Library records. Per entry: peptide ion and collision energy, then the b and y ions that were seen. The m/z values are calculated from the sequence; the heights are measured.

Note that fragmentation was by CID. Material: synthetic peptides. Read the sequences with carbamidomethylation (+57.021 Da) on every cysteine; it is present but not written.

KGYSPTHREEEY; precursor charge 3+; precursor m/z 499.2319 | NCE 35
182.081 <17> <y1>, 311.124 <2> <y2>, 363.159 <1> <y5(2+)>, 386.193 <2> <b7(2+)>, 431.688 <13> <y6(2+)>, 436.219 <2> <b4>
464.243 <13> <b8(2+)>, 482.212 <4> <y7(2+)>, 528.765 <7> <b9(2+)>, 530.738 <10> <y8(2+)>, 574.254 <6> <y9(2+)>, 593.286 <9> <b10(2+)>
634.320 <3> <b6>, 655.786 <12> <y10(2+)>, 657.807 <100> <b11(2+)>, 684.297 <81> <y11(2+)>, 725.310 <8> <y5>, 862.369 <6> <y6>
1060.469 <1> <y8>

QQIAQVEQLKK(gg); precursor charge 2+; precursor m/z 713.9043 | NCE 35
257.124 <4> <b2>, 261.156 <48> <y1>, 370.208 <8> <b3>, 389.251 <57> <y2>, 441.246 <8> <b4>, 493.785 <3> <y7(2+)>
502.335 <28> <y3>, 529.304 <18> <y8(2+)>, 569.304 <5> <b5>, 583.830 <7> <b10(2+)>, 585.846 <23> <y9(2+)>, 630.393 <35> <y4>
649.875 <12> <y10(2+)>, 668.373 <11> <b6>, 759.436 <100> <y5>, 797.415 <10> <b7>, 858.504 <76> <y6>, 925.474 <6> <b8>
986.563 <44> <y7>, 1038.558 <14> <b9>, 1057.600 <48> <y8>, 1166.653 <13> <b10>, 1170.684 <26> <y9>

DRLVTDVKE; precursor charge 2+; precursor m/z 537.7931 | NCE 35
276.155 <10> <y2>, 375.224 <41> <y3>, 464.267 <3> <b8(2+)>, 480.280 <21> <y8(2+)>, 484.288 <7> <b4>, 490.251 <2> <y4>
585.336 <6> <b5>, 591.298 <2> <y5>, 700.362 <100> <b6>, 799.431 <59> <b7>, 803.451 <1> <y7>, 927.526 <15> <b8>

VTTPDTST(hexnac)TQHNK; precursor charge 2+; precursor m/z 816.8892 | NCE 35
261.156 <4> <y2>, 398.215 <7> <y3>, 399.224 <2> <b4>, 509.744 <1> <y7(2+)>, 514.251 <8> <b5>, 526.273 <3> <y4>
560.267 <3> <y8(2+)>, 615.298 <100> <b6>, 627.321 <7> <y5>, 666.307 <70> <y10(2+)>, 702.330 <2> <b7>, 716.831 <81> <y11(2+)>
743.836 <1> <b12(2+)>, 767.355 <10> <y12(2+)>, 931.448 <5> <y6>, 1018.480 <8> <y7>, 1119.528 <16> <y8>, 1234.555 <3> <y9>
1331.607 <18> <y10>, 1372.623 <3> <b11>, 1432.655 <2> <y11>, 1486.666 <1> <b12>